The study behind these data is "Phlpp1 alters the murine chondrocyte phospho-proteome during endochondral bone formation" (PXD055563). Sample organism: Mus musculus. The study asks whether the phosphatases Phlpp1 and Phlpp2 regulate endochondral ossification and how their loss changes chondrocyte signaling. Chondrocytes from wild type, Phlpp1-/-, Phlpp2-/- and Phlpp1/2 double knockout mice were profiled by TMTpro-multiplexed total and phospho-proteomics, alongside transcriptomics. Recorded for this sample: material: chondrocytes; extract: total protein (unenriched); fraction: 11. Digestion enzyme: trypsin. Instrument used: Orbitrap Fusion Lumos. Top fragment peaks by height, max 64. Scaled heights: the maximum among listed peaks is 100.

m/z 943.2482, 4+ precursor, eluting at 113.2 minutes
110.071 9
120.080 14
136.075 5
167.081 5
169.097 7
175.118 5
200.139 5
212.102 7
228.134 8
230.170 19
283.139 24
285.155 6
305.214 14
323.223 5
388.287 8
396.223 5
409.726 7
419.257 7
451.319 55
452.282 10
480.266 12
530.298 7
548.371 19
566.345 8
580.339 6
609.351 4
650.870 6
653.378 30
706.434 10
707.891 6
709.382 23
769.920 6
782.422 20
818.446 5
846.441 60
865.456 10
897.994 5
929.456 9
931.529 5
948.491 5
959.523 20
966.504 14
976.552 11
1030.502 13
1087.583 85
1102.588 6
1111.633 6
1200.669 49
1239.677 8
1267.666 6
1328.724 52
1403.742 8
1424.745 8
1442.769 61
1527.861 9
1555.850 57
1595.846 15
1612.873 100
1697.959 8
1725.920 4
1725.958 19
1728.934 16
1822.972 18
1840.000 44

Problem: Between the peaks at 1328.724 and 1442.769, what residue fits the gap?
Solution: Gap 114.045: asparagine (N), residue mass 114.043.

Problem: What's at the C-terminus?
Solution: Lysine (K)

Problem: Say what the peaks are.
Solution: {"451.319": "y1", "566.345": "y2", "653.378": "y3", "782.422": "y4", "929.456": "y5", "1030.502": "y6", "452.282": "b1", "580.339": "b2", "709.382": "b3", "846.441": "b4", "959.523": "b5", "480.266": "b5^2", "1087.583": "b6", "1200.669": "b7", "1328.724": "b8", "1442.769": "b9", "1555.850": "b10", "1612.873": "b11", "1725.958": "b12", "1840.000": "b13", "865.456": "y5-64", "966.504": "y6-64", "1267.666": "y9-64", "1424.745": "b9-18", "769.920": "b10-17^2", "1822.972": "b13-17", "818.446": "a4", "931.529": "a5", "1527.861": "a10", "1697.959": "a12", "169.097": "int. PA", "200.139": "int. NL-28", "212.102": "int. NP", "228.134": "int. NL", "283.139": "int. NPA", "285.155": "int. NLG", "396.223": "int. INPA", "110.071": "H immonium", "120.080": "F immonium", "305.214": "tag ion"}

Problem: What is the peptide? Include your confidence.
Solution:
- [TMTpro]-FQEHLQLQNLGINPANIGFSTLTM[Oxidation]ESDK[TMTpro], 0.99

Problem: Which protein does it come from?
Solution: Clathrin heavy chain 1 (Cltc, Q68FD5), residues 9 to 36; the same sequence is also encoded elsewhere (other genes: 1).

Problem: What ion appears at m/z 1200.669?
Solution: The ion observed at m/z 1200.669 is b7. It represents the first 7 residues (FQEHLQL), charge 1+.

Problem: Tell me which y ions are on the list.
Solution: y1, y2, y3, y4, y5 and y6.

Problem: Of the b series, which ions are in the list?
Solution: b1, b2, b3, b4, b5, b6, b7, b8, b9, b10, b11, b12 and b13.